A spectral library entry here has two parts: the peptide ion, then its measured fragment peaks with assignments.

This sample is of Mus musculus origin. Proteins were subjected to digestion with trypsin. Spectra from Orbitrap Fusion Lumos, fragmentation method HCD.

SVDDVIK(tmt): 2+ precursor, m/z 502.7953
pic 141.10 / 13
pic 159.11 / 919 = a2
pic 169.10 / 10 = b2-H2O
pic 178.20 / 27
pic 185.06 / 23
pic 185.16 / 13 = internal VI-CO
pic 187.11 / 272 = b2
pic 203.07 / 23 = internal DD-CO
pic 213.16 / 57 = internal VI
pic 215.10 / 30 = internal VD
pic 230.17 / 167 = whole tag
pic 231.06 / 81 = internal DD
pic 241.15 / 26
pic 248.18 / 12
pic 266.11 / 14
pic 284.12 / 37 = b3-H2O
pic 302.14 / 98 = b3
pic 312.12 / 13
pic 330.13 / 81 = internal VDD
pic 331.25 / 15
pic 353.15 / 11
pic 359.25 / 13 = y1-NH3
pic 371.16 / 23
pic 376.28 / 733 = y1
pic 381.14 / 11
pic 386.26 / 15
pic 399.15 / 61 = b4-H2O
pic 417.16 / 112 = b4
pic 470.23 / 15
pic 471.21 / 11
pic 488.24 / 21
pic 489.36 / 999 = y2
pic 584.33 / 15
pic 588.43 / 254 = y3
pic 703.46 / 190 = y4
pic 800.47 / 27 = y5-H2O
pic 818.48 / 400 = y5
pic 847.53 / 12
How sure: 99%

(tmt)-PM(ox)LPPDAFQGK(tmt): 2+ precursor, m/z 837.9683
pic 120.08 / 34 = imm(F)
pic 173.15 / 36
pic 178.20 / 140
pic 178.21 / 102
pic 186.15 / 37
pic 188.16 / 32
pic 230.17 / 612 = whole tag
pic 299.23 / 42 = a1
pic 376.28 / 154 = y1
pic 381.18 / 44 = internal PPDA
pic 382.27 / 98
pic 410.26 / 392 = b2-CH4SO
pic 433.30 / 203 = y2
pic 458.28 / 68
pic 474.26 / 218 = b2
pic 495.35 / 238
pic 500.25 / 34
pic 523.34 / 364 = b3-CH4SO
pic 530.35 / 181
pic 544.33 / 43 = y3-NH3
pic 544.80 / 56 = y8^2+
pic 545.30 / 85
pic 557.35 / 73
pic 559.35 / 207 = a3
pic 561.36 / 114 = y3
pic 587.34 / 129 = b3
pic 656.30 / 37 = internal PPDAFQ
pic 708.42 / 78 = y4
pic 715.38 / 34
pic 771.43 / 59
pic 779.46 / 267 = y5
pic 806.47 / 951
pic 830.96 / 60
pic 832.48 / 109 = b6-CH4SO
pic 894.49 / 50 = y6
pic 895.49 / 54 = y6 isotope
pic 896.47 / 41 = b6
pic 905.46 / 49
pic 930.47 / 33
pic 931.47 / 58
pic 933.48 / 56
pic 934.48 / 90
pic 948.50 / 37
pic 976.49 / 52
pic 990.53 / 61
pic 991.54 / 153 = y7
pic 992.54 / 192
pic 1047.53 / 78
pic 1071.58 / 64
pic 1072.57 / 32
pic 1087.59 / 53
pic 1088.59 / 537 = y8
pic 1089.60 / 999
pic 1146.60 / 41
pic 1179.64 / 37
pic 1202.68 / 102
pic 1285.72 / 49
pic 1354.74 / 37
pic 1382.77 / 121
pic 1453.81 / 161
pic 1456.82 / 207
pic 1518.81 / 45
pic 1520.82 / 37
pic 1521.82 / 40
How sure: 95%

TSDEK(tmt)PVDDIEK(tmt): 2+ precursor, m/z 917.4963
pic 176.16 / 48
pic 178.20 / 763
pic 186.15 / 42
pic 212.10 / 70
pic 230.17 / 999 = whole tag
pic 313.24 / 50
pic 329.24 / 38
pic 376.28 / 433 = y1
pic 423.26 / 55
pic 427.18 / 72 = internal PVDD
pic 463.31 / 240
pic 487.31 / 180 = y2-H2O
pic 489.36 / 39
pic 505.32 / 164 = y2
pic 520.31 / 53
pic 572.31 / 39
pic 578.34 / 130
pic 586.34 / 91
pic 589.33 / 36
pic 601.31 / 37
pic 618.40 / 439 = y3
pic 701.42 / 200 = y8^2+
pic 733.43 / 383 = y4
pic 746.46 / 53
pic 756.94 / 71 = y9-H2O^2+
pic 760.43 / 36
pic 762.42 / 243 = a5
pic 765.94 / 431 = y9^2+
pic 772.40 / 40 = b5-H2O
pic 784.44 / 38
pic 790.42 / 487 = b5
pic 806.45 / 37
pic 823.46 / 92 = y10^2+
pic 831.43 / 39 = y5-NH3
pic 848.46 / 160 = y5
pic 887.47 / 37 = b6
pic 895.48 / 105
pic 908.49 / 105 = precursor-H2O^2+
pic 913.48 / 54
pic 934.50 / 49
pic 958.54 / 47 = a7
pic 986.54 / 78 = b7
pic 993.06 / 44
pic 1026.57 / 39 = y7-H2O
pic 1044.58 / 733 = y7
pic 1044.66 / 45
pic 1101.56 / 323 = b8
pic 1216.59 / 317 = b9
pic 1247.60 / 44
pic 1247.72 / 36
pic 1329.68 / 59 = b10
pic 1373.76 / 64
pic 1375.76 / 51
pic 1376.76 / 54
pic 1433.70 / 58
pic 1458.72 / 100 = b11
pic 1476.73 / 50
pic 1604.83 / 42
pic 1658.86 / 66
pic 1660.85 / 43
pic 1661.85 / 80
pic 1675.86 / 106
pic 1676.86 / 254
pic 1678.88 / 180
How sure: 99%

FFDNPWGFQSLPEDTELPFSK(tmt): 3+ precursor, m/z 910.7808
pic 120.08 / 139 = imm(F)
pic 136.08 / 20
pic 159.09 / 25 = imm(W)
pic 178.20 / 138
pic 198.09 / 19
pic 199.07 / 28 = internal DT-H2O
pic 199.11 / 51 = internal PE-CO
pic 217.08 / 16 = internal DT
pic 217.13 / 98 = internal PF-CO
pic 227.10 / 118 = internal PE
pic 230.17 / 139 = whole tag
pic 231.10 / 19 = internal TE
pic 245.13 / 39 = internal PF
pic 256.14 / 43 = internal PW-CO
pic 267.15 / 57 = a2
pic 276.13 / 18 = internal FQ
pic 284.14 / 45 = internal PW
pic 295.14 / 23 = b2
pic 310.10 / 20
pic 328.11 / 30 = internal EDT-H2O
pic 336.13 / 21
pic 341.16 / 46 = internal PWG
pic 342.13 / 204 = internal PED
pic 346.12 / 19 = internal EDT
pic 354.22 / 82 = y4^2+
pic 376.28 / 177 = y1
pic 377.15 / 22 = internal FDN
pic 410.17 / 27 = b3
pic 425.17 / 114
pic 443.18 / 53 = internal PEDT
pic 460.23 / 32
pic 463.31 / 356 = y2
pic 473.33 / 17
pic 479.19 / 19
pic 488.23 / 38 = internal PWGF
pic 524.21 / 26 = b4
pic 526.21 / 19
pic 544.23 / 17
pic 554.21 / 60
pic 572.22 / 76 = internal PEDTE
pic 592.37 / 17 = y3-H2O
pic 604.24 / 20 = b5-NH3
pic 610.38 / 254 = y3
pic 616.29 / 40 = internal PWGFQ
pic 621.27 / 27 = b5
pic 657.31 / 19
pic 667.29 / 27
pic 685.31 / 49 = internal PEDTEL
pic 689.42 / 25 = y4-H2O
pic 703.32 / 22 = internal PWGFQS
pic 706.43 / 23
pic 707.43 / 999 = y4
pic 762.32 / 29
pic 790.32 / 23 = b6-NH3
pic 798.39 / 20
pic 820.51 / 101 = y5
pic 847.34 / 27 = b7-NH3
pic 864.37 / 31 = b7
pic 994.41 / 24 = b8-NH3
pic 1011.43 / 22 = b8
pic 1050.60 / 16 = y7
pic 1209.51 / 18
pic 1339.61 / 22 = b11
pic 1391.72 / 31 = y10
How sure: 99%

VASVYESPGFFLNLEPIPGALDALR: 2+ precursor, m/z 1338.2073
pic 120.08 / 77 = imm(F)
pic 136.08 / 175 = imm(Y)
pic 143.12 / 44 = a2
pic 155.08 / 89 = internal PG
pic 159.11 / 57
pic 171.11 / 87 = b2
pic 175.12 / 164 = y1
pic 178.20 / 105
pic 178.20 / 289
pic 226.12 / 71 = internal PGA
pic 228.13 / 54 = internal LN
pic 235.14 / 47 = internal VY-CO
pic 240.13 / 280 = b3-H2O
pic 242.11 / 37 = internal SPG
pic 258.14 / 125 = b3
pic 263.14 / 60 = internal VY
pic 265.12 / 38 = internal YE-CO
pic 274.15 / 42
pic 293.11 / 128 = internal YE
pic 300.16 / 49 = internal ALD
pic 302.15 / 144 = internal PGF
pic 311.21 / 97
pic 332.16 / 48
pic 339.20 / 114 = b4-H2O
pic 359.24 / 417 = y3
pic 362.13 / 49 = internal YES-H2O
pic 375.20 / 39 = internal FLN
pic 380.15 / 70 = internal YES
pic 392.18 / 42 = internal VYE
pic 408.22 / 71
pic 421.22 / 98
pic 436.22 / 53
pic 449.22 / 104 = internal PGFF
pic 454.23 / 107 = internal NLEP
pic 457.24 / 44 = y4-NH3
pic 461.20 / 51
pic 474.27 / 61 = y4
pic 508.26 / 39
pic 525.27 / 56 = internal PGALDA
pic 534.31 / 60
pic 562.30 / 70 = internal PGFFL
pic 631.32 / 44
pic 638.35 / 42
pic 659.32 / 69
pic 676.34 / 65 = internal PGFFLN
pic 752.43 / 64
pic 789.43 / 65
pic 795.44 / 132 = y8-NH3
pic 812.46 / 725 = y8
pic 1022.60 / 999 = y10
pic 1133.63 / 105 = y11-H2O
pic 1151.64 / 228 = y11
pic 1264.73 / 157 = y12
pic 1361.75 / 54 = y13-NH3
pic 1378.77 / 193 = y13
pic 1379.77 / 217 = y13 isotope
pic 1491.85 / 125 = y14
pic 1492.86 / 184 = y14 isotope
pic 1638.92 / 110 = y15
pic 1639.93 / 180 = y15 isotope
pic 1786.99 / 44
pic 1844.01 / 53
pic 1940.06 / 131 = y18
pic 1941.07 / 327
How sure: 99%

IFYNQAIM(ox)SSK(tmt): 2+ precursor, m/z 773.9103
pic 120.08 / 207 = imm(F)
pic 136.08 / 271 = imm(Y)
pic 178.20 / 71
pic 200.10 / 33
pic 226.08 / 62
pic 230.17 / 206 = whole tag
pic 233.09 / 48
pic 233.16 / 391 = a2
pic 243.11 / 183
pic 250.12 / 35
pic 261.09 / 39
pic 261.16 / 310 = b2
pic 278.11 / 160
pic 279.11 / 35
pic 283.14 / 121
pic 295.14 / 53
pic 297.12 / 67
pic 311.14 / 70
pic 314.15 / 141 = internal NQA
pic 376.28 / 224 = y1
pic 389.15 / 81
pic 406.17 / 108 = internal YNQ
pic 415.16 / 47
pic 424.22 / 35 = b3
pic 425.18 / 61 = internal FYN
pic 427.23 / 34 = internal NQAI
pic 432.19 / 55
pic 442.21 / 41
pic 460.18 / 75
pic 463.31 / 326 = y2
pic 477.21 / 66 = internal YNQA
pic 493.24 / 38
pic 532.33 / 53 = y3-H2O
pic 538.27 / 41 = b4
pic 550.34 / 667 = y3
pic 553.24 / 41 = internal FYNQ
pic 558.31 / 30
pic 606.35 / 113
pic 607.25 / 43
pic 615.37 / 40
pic 624.28 / 48
pic 633.38 / 999 = y4-CH4SO
pic 649.30 / 40 = b5-NH3
pic 679.37 / 34 = y4-H2O
pic 690.40 / 32
pic 692.34 / 34
pic 697.38 / 394 = y4
pic 703.42 / 31
pic 720.34 / 35 = b6-NH3
pic 728.45 / 37
pic 746.46 / 831 = y5-CH4SO
pic 756.45 / 38
pic 810.46 / 252 = y5
pic 817.50 / 736 = y6-CH4SO
pic 881.50 / 214 = y6
pic 928.53 / 124
pic 945.56 / 168 = y7-CH4SO
pic 992.53 / 37 = y7-NH3
pic 1009.55 / 53 = y7
pic 1042.57 / 46
pic 1059.60 / 175 = y8-CH4SO
pic 1123.60 / 41 = y8
pic 1205.64 / 32
pic 1222.66 / 82 = y9-CH4SO
How sure: 99%